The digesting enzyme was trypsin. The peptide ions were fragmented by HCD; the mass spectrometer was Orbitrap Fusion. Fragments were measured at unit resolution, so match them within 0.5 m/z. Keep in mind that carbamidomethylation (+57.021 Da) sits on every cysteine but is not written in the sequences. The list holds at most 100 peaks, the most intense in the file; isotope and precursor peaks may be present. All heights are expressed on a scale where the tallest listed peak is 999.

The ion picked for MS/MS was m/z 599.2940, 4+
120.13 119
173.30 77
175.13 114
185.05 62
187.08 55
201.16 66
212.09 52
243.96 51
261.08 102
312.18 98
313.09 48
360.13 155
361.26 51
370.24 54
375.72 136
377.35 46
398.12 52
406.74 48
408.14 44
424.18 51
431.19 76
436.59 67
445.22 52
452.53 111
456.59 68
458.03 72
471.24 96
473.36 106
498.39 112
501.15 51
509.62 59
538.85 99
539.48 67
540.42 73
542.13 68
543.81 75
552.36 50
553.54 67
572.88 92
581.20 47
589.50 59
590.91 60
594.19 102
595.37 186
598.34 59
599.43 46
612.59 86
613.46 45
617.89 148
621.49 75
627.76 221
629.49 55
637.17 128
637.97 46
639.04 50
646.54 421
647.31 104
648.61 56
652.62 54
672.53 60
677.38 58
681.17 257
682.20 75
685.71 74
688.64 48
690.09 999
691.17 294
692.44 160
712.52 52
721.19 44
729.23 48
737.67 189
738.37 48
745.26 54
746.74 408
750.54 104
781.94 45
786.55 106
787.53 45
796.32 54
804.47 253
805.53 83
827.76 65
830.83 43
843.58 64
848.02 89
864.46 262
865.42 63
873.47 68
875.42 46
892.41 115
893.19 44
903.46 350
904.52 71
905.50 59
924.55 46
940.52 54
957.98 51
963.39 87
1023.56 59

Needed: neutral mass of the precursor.
It is 2393.147 Da, since (m/z − 1.00728) × 4 gives that value.

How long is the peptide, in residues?
Its length is 22 residues.

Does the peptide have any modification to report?
No modification to report.

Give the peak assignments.
690.09 y13++, 646.54 y12++, 746.74 y14++, 903.46 b8, 864.46 y7, 804.47 b7, 737.67 y14-H2O++, 617.89 y11++, 375.72 y6++, 120.13 imm(F), 175.13 y1, 498.39 y4, 452.53 b8++, 750.54 y6, 261.08 b2, 538.85 y9++, 312.18 y2, 963.39 y8, 805.53 b7 isotope, 904.52 b8 isotope, 865.42 y7 isotope

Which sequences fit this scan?
MEAPFDLVLSGGTLVNHDGEHR
Estimated confidence: 0.99
Competing matches: none close